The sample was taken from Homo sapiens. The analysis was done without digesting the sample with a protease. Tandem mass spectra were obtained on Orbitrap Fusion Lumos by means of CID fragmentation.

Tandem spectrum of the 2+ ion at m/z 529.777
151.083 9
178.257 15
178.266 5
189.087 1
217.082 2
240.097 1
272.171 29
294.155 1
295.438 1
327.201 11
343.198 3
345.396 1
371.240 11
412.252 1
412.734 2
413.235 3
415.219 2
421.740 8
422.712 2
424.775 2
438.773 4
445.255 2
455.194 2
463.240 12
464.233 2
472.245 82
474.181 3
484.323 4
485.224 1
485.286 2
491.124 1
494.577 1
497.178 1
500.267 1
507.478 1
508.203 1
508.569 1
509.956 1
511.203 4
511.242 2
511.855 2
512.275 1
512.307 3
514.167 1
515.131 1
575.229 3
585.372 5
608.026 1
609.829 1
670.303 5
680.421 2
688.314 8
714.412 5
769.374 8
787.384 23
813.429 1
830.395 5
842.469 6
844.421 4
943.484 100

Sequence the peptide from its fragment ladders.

Precursor record: m/z 529.777 | charge 2+ | neutral mass 1057.539 Da.

y series, reading in from the C-terminus, initial value water plus a proton (19.018):
y2 272.171: +253.153 = a gap, perhaps P + R
y3 371.240: +99.069 = V
y4 484.323: +113.083 = L/I
y5 585.372: +101.049 = T
y6 714.412: +129.040 = E
y7 842.469: +128.057 = Q
The whole peptide (MH+) lies 216.08 above the last y ion, matching a gap, perhaps C + L/I, or D + T, or E + S

The b series goes from the N-terminus, and its starting value is a proton (1.007):
b2 217.082: +216.075 = a gap, perhaps C + L/I, or D + T, or E + S
b4 474.181: +257.099 = a gap, perhaps A + W, or E + Q
b5 575.229: +101.048 = T
b6 688.314: +113.085 = L/I
b7 787.384: +99.070 = V
b8 943.484: +156.100 = R
Gap between the last b ion and the whole peptide (MH+, less water): 97.05 = P

These singly charged ions give only part of the sequence: [216.075 Da]QETLVRP. I and L are not distinguished.

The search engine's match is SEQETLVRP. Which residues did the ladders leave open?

The gap of 216.075 is SE, calculated 216.075.
Total: 1057.540 Da calculated, 1057.539 Da from the precursor.

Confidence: high
Fragment ions: 189.09 [a_2], 217.08 [b_2], 272.17 [y_2], 371.24 [y_3], 412.73 [y_7-H2O^2], 421.74 [y_7^2], 463.24 [b_8-H2O^2], 472.25 [b_8^2], 474.18 [b_4], 484.32 [y_4], 575.23 [b_5], 585.37 [y_5], 670.30 [b_6-H2O], 688.31 [b_6], 714.41 [y_6], 769.37 [b_7-H2O], 787.38 [b_7], 842.47 [y_7], 943.48 [b_8]